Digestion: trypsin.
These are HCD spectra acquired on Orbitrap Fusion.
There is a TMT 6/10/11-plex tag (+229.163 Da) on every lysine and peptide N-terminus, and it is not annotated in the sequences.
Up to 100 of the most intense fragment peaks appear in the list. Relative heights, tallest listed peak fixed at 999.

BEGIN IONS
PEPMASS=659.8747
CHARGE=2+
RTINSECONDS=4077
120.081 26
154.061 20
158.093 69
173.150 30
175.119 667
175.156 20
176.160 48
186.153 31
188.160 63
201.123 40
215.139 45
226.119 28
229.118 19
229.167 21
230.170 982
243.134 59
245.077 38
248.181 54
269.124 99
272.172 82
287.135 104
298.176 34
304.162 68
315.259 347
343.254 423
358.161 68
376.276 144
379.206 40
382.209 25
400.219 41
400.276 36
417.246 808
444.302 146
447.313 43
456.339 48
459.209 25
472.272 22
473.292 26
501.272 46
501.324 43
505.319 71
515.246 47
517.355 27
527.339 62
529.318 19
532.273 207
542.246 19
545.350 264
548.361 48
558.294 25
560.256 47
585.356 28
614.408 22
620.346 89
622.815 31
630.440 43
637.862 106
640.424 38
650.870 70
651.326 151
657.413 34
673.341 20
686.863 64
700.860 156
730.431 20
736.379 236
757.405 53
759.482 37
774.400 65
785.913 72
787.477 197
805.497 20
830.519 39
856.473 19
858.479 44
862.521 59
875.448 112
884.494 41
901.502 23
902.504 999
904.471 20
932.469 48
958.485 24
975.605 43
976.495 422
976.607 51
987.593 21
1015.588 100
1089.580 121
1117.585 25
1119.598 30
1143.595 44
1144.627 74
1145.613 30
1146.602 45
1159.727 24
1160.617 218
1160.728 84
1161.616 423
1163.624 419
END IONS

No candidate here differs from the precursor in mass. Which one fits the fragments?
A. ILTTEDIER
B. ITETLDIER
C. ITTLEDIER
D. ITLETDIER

ITTLEDIER (C). Counting the matched b and y ions gives 11 for A, 12 for B, 14 for C and 12 for D.

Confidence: firm
Peak identities:
175.119: y1+
304.162: y2+
417.246: y3+
532.273: y4+
774.400: y6+
875.448: y7+
976.495: y8+
343.254: b1+
444.302: b2+
545.350: b3+
787.477: b5+
902.504: b6+
1015.588: b7+
1144.627: b8+
158.093: y1-NH3+
287.135: y2-NH3+
400.219: y3-NH3+
515.246: y4-NH3+
958.485: y8-H2O+
527.339: b3-H2O+
640.424: b4-H2O+
884.494: b6-H2O+
315.259: a1+
517.355: a3+
759.482: a5+
987.593: a7+
650.870: precursor-H2O++
201.123: int. DI-CO
215.139: int. TL
229.118: int. DI
243.134: int. LE
245.077: int. ED
358.161: int. LED
459.209: int. TLED
230.170: whole tag
Another precursor seems to contribute: LIGGSITAK/2 at m/z 659.43, with y1+ 376.276, y2+ 447.313, b2+ 456.339, y3+ 548.361, b5+ 657.413, y6+ 805.497, y7+ 862.521, y8+ 975.605